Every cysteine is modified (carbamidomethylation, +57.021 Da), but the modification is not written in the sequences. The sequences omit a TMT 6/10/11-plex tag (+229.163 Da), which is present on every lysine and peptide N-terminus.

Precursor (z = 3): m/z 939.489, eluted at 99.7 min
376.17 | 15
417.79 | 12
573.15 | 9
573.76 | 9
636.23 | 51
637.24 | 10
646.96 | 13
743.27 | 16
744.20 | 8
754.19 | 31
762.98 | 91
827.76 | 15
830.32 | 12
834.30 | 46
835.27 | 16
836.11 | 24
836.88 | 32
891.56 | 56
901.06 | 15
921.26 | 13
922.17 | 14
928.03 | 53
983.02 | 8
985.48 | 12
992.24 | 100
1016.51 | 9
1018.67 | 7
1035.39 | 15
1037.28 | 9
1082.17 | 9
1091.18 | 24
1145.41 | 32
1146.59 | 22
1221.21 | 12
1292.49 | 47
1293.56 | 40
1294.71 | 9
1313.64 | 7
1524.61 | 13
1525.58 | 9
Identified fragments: 992.24 [b15++]; 762.98 [y11++]; 891.56 [b13++]; 636.23 [y3+]; 1292.49 [b9+]; 834.30 [y5+]; 1293.56 [b9+ iso1]; 836.88 [y12++]; 1145.41 [b8+]; 1091.18 [b17++]; 1146.59 [b8+ iso1]; 835.27 [y5+ iso1]; 743.27 [b5+]; 827.76 [y12-NH3++ or y12-H2O++]; 376.17 [y1+]; 1035.39 [y7+]; 901.06 [y13++]; 1524.61 [y11+]; 921.26 [y6+]; 417.79 [y5++]; 1221.21 [b19++]; 830.32 [b6+]; 637.24 [y3+ iso1]; 1037.28 [y15++]; 1016.51 [b7+]; 1525.58 [y11+ iso1]; 573.15 [b8++]; 744.20 [b5+ iso1]; 983.02 [b15-H2O++]
Assignment: TSVLLSWEFPDNYNSPTPYK, confident, 99%
Mods: only the fixed ones
Chemical formula: C126[13C]8H196N26[15N]2O38
Theoretical neutral mass: 2815.4474 Da
Matched intensity: 80%
Bonds covered: 10 of 19

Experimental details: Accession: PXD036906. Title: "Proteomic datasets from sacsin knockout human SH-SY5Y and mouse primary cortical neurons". Sample from Mus musculus. For digestion, trypsin was used. Fragmentation | CID. Fragment masses are of low resolution, good to about 0.5 m/z.